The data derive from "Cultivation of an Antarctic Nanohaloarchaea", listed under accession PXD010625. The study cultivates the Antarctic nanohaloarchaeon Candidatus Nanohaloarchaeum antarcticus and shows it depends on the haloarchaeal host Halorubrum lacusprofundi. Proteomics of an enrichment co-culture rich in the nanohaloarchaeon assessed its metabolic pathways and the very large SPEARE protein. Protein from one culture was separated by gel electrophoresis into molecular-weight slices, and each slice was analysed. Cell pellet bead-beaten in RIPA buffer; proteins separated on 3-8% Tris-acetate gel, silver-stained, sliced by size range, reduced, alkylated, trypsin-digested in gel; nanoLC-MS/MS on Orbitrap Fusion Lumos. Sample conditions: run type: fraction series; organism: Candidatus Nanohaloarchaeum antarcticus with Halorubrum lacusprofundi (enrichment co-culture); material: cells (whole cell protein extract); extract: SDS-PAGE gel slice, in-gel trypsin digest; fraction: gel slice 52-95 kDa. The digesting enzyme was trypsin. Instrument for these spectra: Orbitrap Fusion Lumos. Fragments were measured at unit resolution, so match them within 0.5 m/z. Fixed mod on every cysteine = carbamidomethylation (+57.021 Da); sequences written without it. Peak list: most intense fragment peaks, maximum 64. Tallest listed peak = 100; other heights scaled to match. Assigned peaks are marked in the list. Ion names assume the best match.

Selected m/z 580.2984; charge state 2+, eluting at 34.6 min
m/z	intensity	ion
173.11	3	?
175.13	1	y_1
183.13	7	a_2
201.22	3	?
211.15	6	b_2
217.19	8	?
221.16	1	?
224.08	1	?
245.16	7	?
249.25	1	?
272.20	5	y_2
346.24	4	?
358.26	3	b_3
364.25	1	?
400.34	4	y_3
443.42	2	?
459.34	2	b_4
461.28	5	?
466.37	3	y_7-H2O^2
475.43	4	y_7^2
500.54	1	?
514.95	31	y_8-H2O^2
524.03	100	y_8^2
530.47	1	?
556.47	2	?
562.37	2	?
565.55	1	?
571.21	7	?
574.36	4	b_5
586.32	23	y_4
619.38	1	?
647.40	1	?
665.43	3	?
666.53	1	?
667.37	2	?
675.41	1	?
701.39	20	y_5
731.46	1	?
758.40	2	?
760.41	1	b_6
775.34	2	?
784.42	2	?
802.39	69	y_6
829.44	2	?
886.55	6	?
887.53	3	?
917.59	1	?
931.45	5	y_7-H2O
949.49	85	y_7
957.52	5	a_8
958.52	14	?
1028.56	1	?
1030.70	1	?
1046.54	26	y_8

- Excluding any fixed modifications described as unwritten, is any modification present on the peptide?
  No, none to report.

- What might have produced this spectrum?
  1) LPFTDWQPR: 0.99

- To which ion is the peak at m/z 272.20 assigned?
  The ion y_2 gives the peak at m/z 272.20; it corresponds to the last 2 residues (PR), charge 1+.